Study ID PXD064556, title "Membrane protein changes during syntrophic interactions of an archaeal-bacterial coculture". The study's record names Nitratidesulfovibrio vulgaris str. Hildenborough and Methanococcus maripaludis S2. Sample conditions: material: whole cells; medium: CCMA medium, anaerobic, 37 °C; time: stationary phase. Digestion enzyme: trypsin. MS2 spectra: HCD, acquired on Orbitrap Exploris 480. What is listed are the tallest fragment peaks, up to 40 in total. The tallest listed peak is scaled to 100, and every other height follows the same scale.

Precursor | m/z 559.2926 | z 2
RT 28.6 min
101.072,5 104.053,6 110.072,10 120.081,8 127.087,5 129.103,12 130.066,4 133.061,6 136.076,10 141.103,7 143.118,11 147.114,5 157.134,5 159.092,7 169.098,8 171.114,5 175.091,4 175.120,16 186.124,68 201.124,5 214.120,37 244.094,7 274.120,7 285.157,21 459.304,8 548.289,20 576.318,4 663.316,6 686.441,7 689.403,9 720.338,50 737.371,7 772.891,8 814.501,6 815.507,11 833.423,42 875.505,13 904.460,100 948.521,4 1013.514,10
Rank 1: NVALGDMLER [0.99]
Modifications: none | Theoretical neutral mass: 1116.5597 Da | Error: +9.7 ppm | Organism: Nitratidesulfovibrio vulgaris | Residues the ladder does not order: N1-V2, M7-E9
Assignments: y1 (175.120), y4 (548.289), y5 (663.316), y6 (720.338), y7 (833.423), y8 (904.460), b2 (214.120), b3 (285.157), a2 (186.124), int. VA-CO (143.118), int. VA (171.114), immonium M (104.053)